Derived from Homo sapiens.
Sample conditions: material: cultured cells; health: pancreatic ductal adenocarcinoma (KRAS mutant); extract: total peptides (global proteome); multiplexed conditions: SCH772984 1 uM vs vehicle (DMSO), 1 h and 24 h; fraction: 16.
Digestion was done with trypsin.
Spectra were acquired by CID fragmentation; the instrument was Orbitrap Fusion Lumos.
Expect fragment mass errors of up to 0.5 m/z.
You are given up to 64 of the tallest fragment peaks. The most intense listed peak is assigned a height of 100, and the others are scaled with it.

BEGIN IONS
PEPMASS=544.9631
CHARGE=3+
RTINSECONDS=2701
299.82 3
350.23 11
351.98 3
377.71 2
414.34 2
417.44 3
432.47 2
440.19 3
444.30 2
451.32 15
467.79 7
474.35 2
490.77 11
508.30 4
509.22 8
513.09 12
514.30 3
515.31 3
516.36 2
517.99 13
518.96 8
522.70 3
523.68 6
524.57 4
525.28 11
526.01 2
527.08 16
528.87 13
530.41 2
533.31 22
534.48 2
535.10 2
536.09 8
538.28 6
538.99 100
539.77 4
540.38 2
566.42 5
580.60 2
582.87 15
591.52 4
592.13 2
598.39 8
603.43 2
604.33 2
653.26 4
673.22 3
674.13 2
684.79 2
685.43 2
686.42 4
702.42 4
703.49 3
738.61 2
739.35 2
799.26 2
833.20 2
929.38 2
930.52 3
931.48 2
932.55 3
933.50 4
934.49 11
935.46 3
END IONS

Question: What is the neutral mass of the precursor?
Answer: From (m/z − 1.00728) × 3 we get 1631.867 Da.

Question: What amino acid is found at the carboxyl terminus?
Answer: Lysine (K)

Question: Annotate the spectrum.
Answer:
y1 +K(tmtpro) 451.32
y2 +M(ox) 598.39
y3++ +T 350.23
y7++ 515.31
b7 934.49
b8-H2O++ 509.22
b9-H2O++ 582.87
parent-H2O+++ 538.99
b7 M+1 935.46

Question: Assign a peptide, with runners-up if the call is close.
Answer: (tmtpro)-EGISDGATM(ox)K(tmtpro)
Confidence in the match: very strong

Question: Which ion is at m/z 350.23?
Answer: m/z 350.23 is labelled y3++, which refers to the last 3 residues (TMK), charge 2+.

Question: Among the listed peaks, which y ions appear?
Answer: y1, y2, y3 and y7.